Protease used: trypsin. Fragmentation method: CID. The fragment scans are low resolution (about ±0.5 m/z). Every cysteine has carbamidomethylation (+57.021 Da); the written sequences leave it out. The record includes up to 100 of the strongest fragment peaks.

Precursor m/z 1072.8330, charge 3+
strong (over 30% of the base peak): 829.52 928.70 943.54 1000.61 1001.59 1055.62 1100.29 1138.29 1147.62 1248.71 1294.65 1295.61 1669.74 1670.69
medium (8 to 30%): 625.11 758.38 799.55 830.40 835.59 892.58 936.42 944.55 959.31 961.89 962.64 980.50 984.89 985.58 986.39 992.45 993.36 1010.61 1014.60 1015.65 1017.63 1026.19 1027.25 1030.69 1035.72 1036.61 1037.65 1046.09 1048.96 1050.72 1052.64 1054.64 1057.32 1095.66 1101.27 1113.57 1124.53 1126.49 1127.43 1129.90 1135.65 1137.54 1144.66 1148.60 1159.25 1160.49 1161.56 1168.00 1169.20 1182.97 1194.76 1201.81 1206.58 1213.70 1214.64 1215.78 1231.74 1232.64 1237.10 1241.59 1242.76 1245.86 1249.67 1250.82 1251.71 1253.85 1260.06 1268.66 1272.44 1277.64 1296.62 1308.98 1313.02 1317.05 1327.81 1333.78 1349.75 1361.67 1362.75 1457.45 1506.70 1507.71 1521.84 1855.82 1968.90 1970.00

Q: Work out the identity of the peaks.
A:
625.11 → y10++
829.52 → y6+
830.40 → y6+ isotope
835.59 → b14++
928.70 → b15++
943.54 → y7+
944.55 → y7+ isotope
1000.61 → y8+
1001.59 → y8+ isotope
1026.19 → y16++
1035.72 → b17++
1037.65 → b9+
1100.29 → b18-H2O++
1137.54 → b19++
1147.62 → y9+
1159.25 → y18++
1194.76 → b20++
1248.71 → y10+
1249.67 → y10+ isotope
1277.64 → b11-NH3+
1294.65 → b11+
1295.61 → b11+ isotope
1361.67 → y11+
1362.75 → y11+ isotope
1457.45 → b24++
1506.70 → b13+
1521.84 → b25++
1669.74 → b14+
1670.69 → b14+ isotope
1855.82 → b15+
1968.90 → b16+
1970.00 → b16+ isotope

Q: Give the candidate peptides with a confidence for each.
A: [-17.0265]-QTIQNGFQHEQPDYWLTFGNPWEIER
Confidence in the match: high

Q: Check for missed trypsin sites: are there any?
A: Zero.